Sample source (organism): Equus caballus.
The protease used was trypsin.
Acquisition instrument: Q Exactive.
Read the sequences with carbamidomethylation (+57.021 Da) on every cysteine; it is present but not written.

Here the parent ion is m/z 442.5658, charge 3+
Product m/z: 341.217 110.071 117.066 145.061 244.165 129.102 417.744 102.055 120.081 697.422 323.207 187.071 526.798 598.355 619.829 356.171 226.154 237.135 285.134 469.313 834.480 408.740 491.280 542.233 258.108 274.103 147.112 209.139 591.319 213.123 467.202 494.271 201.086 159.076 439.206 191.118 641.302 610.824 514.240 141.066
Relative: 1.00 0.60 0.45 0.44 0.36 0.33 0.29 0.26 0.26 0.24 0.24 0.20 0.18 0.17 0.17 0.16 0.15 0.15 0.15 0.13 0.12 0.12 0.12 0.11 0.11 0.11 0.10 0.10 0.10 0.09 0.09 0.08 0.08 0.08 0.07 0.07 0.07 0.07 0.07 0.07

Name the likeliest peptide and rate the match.
SGEAFHVEKPPK 0.99

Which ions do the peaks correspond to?
| m/z | ion |
|---|---|
| 102.06 | imm E |
| 110.07 | imm H |
| 117.07 | a2 |
| 120.08 | imm F |
| 129.10 | y1-H2O |
| 145.06 | b2 |
| 147.11 | y1 |
| 159.08 | int. GE-CO |
| 187.07 | int. GE |
| 201.09 | int. EA |
| 209.14 | int. HV-CO |
| 226.15 | y2-H2O |
| 237.14 | int. HV |
| 244.17 | y2 |
| 258.11 | int. GEA |
| 274.10 | b3 |
| 285.13 | int. FH |
| 323.21 | y3-H2O |
| 341.22 | y3 |
| 356.17 | int. AFH |
| 408.74 | y7-H2O 2+ |
| 417.74 | y7 2+ |
| 469.31 | y4 |
| 491.28 | y8 2+ |
| 494.27 | int. HVEK |
| 526.80 | y9 2+ |
| 591.32 | y10 2+ |
| 598.36 | y5 |
| 610.82 | y11-H2O 2+ |
| 619.83 | y11 2+ |
| 697.42 | y6 |
| 834.48 | y7 |